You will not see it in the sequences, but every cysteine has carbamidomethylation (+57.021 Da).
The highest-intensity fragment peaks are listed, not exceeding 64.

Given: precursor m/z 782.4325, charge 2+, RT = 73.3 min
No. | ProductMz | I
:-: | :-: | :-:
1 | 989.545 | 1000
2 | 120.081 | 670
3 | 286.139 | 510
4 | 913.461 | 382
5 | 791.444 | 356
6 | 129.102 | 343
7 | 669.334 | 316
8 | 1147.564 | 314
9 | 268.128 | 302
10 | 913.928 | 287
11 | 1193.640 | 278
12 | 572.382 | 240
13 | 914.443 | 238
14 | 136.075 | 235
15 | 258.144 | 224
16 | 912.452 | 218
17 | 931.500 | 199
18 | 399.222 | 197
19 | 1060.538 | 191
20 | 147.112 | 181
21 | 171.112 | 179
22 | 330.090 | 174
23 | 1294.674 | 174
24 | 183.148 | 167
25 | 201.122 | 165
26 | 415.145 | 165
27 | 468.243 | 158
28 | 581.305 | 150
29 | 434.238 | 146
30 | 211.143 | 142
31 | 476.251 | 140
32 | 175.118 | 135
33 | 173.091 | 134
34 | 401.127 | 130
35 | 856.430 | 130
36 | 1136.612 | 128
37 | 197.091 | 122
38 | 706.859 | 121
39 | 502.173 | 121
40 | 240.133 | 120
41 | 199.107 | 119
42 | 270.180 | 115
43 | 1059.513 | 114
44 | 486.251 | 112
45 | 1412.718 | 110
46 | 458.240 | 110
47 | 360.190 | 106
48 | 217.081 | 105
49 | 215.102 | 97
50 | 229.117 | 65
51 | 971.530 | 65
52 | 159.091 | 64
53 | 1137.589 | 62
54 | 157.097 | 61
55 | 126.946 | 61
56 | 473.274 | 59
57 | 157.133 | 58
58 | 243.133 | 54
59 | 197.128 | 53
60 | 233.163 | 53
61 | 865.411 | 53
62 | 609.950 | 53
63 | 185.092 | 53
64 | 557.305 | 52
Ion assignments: y1 +K at 147.112, y3 +TW at 434.238, y4 +F at 581.305, y6 +PI at 791.444, y8 +PT at 989.545, y9 +F at 1136.612, y10 +G at 1193.640, y11 +T at 1294.674, b2 +LG at 171.112, b3 +V at 270.180, y1-H2O at 129.102, y8-H2O at 971.530, b6-H2O at 557.305, internal GVT-H2O at 240.133, internal GVT at 258.144, immonium F at 120.081, immonium W at 159.091
Peptide: LGVTGFPTPIFTWK (confident)
Modifications: none
Elemental formula: C78H114N16O18
Monoisotopic mass: 1562.8497 Da
Error: +0.5 ppm
Matched intensity: 37%
Cleavages seen: 9 of 13
Residues the ladder does not order: L1-G2, P7-T8, P9-I10, T12-W13

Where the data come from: Peptides were generated by digestion with trypsin. Fragmentation method: HCD.